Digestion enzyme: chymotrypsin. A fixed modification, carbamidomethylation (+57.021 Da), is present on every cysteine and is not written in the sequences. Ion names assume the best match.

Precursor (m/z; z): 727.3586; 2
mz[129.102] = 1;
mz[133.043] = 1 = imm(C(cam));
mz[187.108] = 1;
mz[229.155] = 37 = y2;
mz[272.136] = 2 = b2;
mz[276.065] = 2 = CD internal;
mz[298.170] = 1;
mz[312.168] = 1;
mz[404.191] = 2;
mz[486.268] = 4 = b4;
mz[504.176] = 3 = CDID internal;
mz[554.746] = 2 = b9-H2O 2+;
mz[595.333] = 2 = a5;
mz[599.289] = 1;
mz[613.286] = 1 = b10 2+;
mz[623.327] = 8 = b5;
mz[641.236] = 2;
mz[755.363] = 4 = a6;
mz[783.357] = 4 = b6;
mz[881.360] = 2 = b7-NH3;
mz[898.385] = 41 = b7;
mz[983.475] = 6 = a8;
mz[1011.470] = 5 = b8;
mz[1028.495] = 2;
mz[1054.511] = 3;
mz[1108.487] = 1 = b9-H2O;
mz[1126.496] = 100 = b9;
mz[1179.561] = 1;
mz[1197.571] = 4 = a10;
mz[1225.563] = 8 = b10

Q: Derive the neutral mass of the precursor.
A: The value is 1452.703 Da, the product of (m/z − 1.00728) and 2.

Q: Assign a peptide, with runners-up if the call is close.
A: RDLTHCDIDVPL
Est. probability: 0.99
Could also be: none